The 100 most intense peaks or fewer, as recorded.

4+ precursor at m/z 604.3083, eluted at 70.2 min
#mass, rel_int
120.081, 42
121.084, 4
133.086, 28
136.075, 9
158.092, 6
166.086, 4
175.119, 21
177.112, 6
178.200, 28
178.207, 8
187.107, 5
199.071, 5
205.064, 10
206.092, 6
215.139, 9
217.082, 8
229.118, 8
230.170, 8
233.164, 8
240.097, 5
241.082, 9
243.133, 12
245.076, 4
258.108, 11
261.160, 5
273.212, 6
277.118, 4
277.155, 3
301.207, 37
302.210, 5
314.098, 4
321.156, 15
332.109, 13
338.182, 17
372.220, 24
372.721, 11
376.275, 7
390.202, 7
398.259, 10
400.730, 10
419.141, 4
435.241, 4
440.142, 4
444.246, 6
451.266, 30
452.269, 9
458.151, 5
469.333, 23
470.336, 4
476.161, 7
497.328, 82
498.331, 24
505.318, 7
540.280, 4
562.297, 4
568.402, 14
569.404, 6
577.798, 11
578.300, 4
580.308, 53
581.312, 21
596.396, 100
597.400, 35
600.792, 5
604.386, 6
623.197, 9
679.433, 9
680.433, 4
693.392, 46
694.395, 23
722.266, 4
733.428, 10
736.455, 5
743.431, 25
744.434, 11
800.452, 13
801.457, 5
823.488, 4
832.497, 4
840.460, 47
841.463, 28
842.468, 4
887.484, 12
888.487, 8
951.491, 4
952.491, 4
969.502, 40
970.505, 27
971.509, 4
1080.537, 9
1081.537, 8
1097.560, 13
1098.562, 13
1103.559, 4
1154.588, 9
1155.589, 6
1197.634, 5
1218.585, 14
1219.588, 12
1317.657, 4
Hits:
- [+229.1629]-APVVM[+15.9949]GSSEDVQEFLEIYR, 99%
Molecular formula: C104[13C]4H169N24[15N]O35S; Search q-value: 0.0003; Observed mass: 2413.204 Da; Residues the ladder does not order: S8-E9
Interpreted peaks:
- imm(F), 120.081
- imm(F) M+1, 121.084
- imm(Y), 136.075
- y1-NH3, 158.092
- y1, 175.119
- internal SE-H2O, 199.071
- internal M[+15.9949]G, 205.064
- internal LE-CO, 215.139
- internal SE, 217.082
- cleaved tag, 230.170
- internal FL-CO, 233.164
- internal QE-H2O, 240.097
- internal LE, 243.133
- internal ED, 245.076
- internal QE, 258.108
- internal FL, 261.160
- a1, 273.212
- internal EF, 277.118
- internal IY, 277.155
- b1, 301.207
- b1 M+1, 302.210
- internal SED-H2O, 314.098
- y2-NH3, 321.156
- internal SED, 332.109
- y2, 338.182
- internal EFL, 390.202
- b2, 398.259
- internal SSED, 419.141
- y3, 451.266
- y3 M+1, 452.269
- a3, 469.333
- a3 M+1, 470.336
- b3, 497.328
- b3 M+1, 498.331
- y8-H2O^2+, 540.280
- y4-H2O, 562.297
- a4, 568.402
- a4 M+1, 569.404
- y4, 580.308
- y4 M+1, 581.312
- b4, 596.396
- b4 M+1, 597.400
- b5-CH4SO, 679.433
- b5-CH4SO M+1, 680.433
- y5, 693.392
- y5 M+1, 694.395
- b6-CH4SO, 736.455
- b5, 743.431
- b5 M+1, 744.434
- b6, 800.452
- b6 M+1, 801.457
- b7-CH4SO, 823.488
- y6, 840.460
- y6 M+1, 841.463
- y6 M+2, 842.468
- b7, 887.484
- b7 M+1, 888.487
- y7-H2O, 951.491
- y7-H2O M+1, 952.491
- y7, 969.502
- y7 M+1, 970.505
- y7 M+2, 971.509
- y8-NH3, 1080.537
- y8-NH3 M+1, 1081.537
- y8, 1097.560
- y8 M+1, 1098.562
- b9, 1103.559
- b10-CH4SO, 1154.588
- b10-CH4SO M+1, 1155.589
- b10, 1218.585
- b10 M+1, 1219.588
- b11, 1317.657

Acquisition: The sample is from Mus musculus. Sample conditions: run type: fraction series; material: liver; genotype: Hlcs floxed; time: 24 h fasted; tmt mix: eGFP-injected control and iCre-injected Hlcs liver knockout; fraction: 14. The sample was digested using trypsin. MS/MS on Orbitrap Fusion Lumos, fragmentation by HCD.